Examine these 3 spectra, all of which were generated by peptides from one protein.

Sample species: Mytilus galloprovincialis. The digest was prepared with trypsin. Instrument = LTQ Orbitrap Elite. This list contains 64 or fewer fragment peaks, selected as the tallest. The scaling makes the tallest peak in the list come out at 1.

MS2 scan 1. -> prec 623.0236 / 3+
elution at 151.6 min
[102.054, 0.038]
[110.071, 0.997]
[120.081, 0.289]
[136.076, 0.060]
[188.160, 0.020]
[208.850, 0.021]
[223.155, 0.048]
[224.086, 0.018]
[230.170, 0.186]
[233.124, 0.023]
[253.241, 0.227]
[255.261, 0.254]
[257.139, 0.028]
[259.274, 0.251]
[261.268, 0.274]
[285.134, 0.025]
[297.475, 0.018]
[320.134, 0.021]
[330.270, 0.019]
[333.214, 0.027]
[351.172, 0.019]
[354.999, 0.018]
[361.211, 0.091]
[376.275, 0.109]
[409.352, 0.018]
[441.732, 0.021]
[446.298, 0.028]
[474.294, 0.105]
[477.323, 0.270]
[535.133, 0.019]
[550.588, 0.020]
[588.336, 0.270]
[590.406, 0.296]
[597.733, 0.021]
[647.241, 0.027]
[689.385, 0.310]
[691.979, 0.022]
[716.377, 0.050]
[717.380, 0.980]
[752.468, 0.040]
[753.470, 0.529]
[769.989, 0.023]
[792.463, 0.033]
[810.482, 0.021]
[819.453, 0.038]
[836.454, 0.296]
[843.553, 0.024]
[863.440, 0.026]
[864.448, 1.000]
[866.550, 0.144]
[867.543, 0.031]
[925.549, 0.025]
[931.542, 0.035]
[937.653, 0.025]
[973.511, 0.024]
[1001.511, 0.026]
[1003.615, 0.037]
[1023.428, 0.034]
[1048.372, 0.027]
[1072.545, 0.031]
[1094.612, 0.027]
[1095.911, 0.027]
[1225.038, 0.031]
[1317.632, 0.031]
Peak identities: 864.448 = b5; 110.071 = Imm-H; 717.380 = b4; 753.470 = y4; 689.385 = a4; 836.454 = a5; 590.406 = y3; 120.081 = Imm-F; 588.336 = b3; 477.323 = y2; 230.170 = cleaved tag; 866.550 = y5; 376.275 = y1; 474.294 = b2; 361.211 = b1; 136.076 = Imm-Y; 102.054 = Imm-E; 1003.615 = y6; 257.139 = internal FH-CO; 446.298 = a2; 333.214 = a1; 1001.511 = b6; 285.134 = internal FH; 973.511 = a6
First choice: [+229.1629]-MINEFHIYLTK[+229.1629]
Match confidence: 99%
Could also be: n/a

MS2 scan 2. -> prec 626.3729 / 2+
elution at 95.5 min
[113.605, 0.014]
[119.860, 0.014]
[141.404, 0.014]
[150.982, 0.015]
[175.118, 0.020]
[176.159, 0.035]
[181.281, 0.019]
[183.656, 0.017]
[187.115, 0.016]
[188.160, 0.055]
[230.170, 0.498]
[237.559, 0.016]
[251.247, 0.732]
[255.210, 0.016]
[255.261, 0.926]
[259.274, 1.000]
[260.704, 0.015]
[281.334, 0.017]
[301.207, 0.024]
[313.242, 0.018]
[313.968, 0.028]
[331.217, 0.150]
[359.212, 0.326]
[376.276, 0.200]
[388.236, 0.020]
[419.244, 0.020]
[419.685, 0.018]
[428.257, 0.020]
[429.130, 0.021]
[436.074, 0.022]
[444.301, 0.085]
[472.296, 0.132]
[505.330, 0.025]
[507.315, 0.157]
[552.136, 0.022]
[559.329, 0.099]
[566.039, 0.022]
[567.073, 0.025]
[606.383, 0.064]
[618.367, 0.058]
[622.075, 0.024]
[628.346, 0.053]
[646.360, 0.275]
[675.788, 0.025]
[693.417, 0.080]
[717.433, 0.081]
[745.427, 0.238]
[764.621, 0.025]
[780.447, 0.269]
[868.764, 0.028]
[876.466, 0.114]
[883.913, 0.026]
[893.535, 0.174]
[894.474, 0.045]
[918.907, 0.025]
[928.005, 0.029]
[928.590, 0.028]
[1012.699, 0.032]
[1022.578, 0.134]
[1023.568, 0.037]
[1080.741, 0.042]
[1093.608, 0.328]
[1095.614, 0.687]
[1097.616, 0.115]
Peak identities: 230.170 = cleaved tag; 359.212 = b1; 646.360 = b4; 780.447 = y5; 745.427 = b5; 376.276 = y1; 893.535 = y6; 507.315 = y2; 331.217 = a1; 472.296 = b2; 876.466 = b6; 559.329 = b3; 444.301 = a2; 717.433 = a5; 693.417 = y4; 606.383 = y3; 618.367 = a4; 628.346 = b4-H2O
First choice: [+229.1629]-EISSVMK[+229.1629]
Match confidence: 99%
Could also be: n/a

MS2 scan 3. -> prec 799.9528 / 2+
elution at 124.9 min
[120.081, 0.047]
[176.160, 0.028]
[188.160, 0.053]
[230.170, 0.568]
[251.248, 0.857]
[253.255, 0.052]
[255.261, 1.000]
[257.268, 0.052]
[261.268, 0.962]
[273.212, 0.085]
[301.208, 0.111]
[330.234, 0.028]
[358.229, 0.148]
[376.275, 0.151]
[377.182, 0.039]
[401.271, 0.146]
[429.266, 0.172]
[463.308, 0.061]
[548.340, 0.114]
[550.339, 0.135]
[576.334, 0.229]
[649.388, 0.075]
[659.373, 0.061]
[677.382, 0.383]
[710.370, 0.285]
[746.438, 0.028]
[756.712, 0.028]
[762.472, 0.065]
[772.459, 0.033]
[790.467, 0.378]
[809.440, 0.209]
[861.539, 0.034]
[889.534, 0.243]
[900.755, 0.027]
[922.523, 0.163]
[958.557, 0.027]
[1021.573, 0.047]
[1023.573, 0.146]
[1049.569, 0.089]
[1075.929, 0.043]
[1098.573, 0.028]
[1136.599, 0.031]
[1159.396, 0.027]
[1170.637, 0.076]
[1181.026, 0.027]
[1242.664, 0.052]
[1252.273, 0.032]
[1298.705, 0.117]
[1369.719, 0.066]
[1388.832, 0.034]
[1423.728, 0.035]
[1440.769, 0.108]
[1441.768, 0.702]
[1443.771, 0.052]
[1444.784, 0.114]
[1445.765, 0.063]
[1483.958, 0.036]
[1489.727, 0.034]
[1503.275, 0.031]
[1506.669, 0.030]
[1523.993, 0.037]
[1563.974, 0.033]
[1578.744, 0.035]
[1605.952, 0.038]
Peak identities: 230.170 = cleaved tag; 677.382 = b5; 790.467 = b6; 710.370 = y4; 889.534 = b7; 576.334 = b4; 809.440 = y5; 429.266 = b3; 922.523 = y6; 376.275 = y1; 358.229 = b2; 1023.573 = y7; 401.271 = a3; 550.339 = y3; 1298.705 = y10; 548.340 = a4; 301.208 = b1; 1049.569 = b8; 273.212 = a1; 1170.637 = y8; 649.388 = a5; 762.472 = a6; 463.308 = y2; 659.373 = b5-H2O; 1021.573 = a8; 120.081 = Imm-F; 377.182 = internal GAFT; 861.539 = a7; 772.459 = b6-H2O; 1136.599 = b9; 330.234 = a2
First choice: [+229.1629]-AGAFTLVC[+57.0215]SSK[+229.1629]
Match confidence: 99%
Could also be: n/a

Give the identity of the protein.
Aspartate aminotransferase (MGAL_10B071831, A0A8B6G9A0).

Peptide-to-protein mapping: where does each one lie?
EISSVMK (226-232), AGAFTLVCSSK (286-296), MINEFHIYLTK (392-402).

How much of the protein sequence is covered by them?
That is 29 of 428 residues, so 7%.